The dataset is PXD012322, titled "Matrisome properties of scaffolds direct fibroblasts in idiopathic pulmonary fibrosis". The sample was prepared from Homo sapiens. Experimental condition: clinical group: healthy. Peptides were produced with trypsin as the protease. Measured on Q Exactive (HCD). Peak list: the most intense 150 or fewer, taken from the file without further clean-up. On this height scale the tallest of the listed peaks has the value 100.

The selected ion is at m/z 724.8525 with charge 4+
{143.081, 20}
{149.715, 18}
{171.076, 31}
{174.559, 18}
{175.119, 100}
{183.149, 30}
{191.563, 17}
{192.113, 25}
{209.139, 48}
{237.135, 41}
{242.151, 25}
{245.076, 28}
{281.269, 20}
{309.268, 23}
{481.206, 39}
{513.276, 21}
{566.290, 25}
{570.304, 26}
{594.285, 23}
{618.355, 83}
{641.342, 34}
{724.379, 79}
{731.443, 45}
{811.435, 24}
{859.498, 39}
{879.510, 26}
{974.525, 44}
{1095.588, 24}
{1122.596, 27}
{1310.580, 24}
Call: HVDEIKELYSESDETFDQISKVER
Confidence: strong
Modifications: none; Calculated monoisotopic mass: 2895.3774 Da; Error: +1.2 ppm; Matched intensity: 53%; Cleavages seen: 8 of 23; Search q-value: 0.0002; Residues whose order the peaks leave open: H1-V2, D3-E4, K6-F16, S20-E23
Assignments: y1 +R at 175.119 | y5 at 618.355 | y6 +I at 731.443 | y7 +Q at 859.498 | y8 +D at 974.525 | b2 +HV at 237.135 | b4 +DE at 481.206 | b5 +I at 594.285 | a2 at 209.139 | a5 at 566.290 | int(QI) at 242.151 | int(DE) at 245.076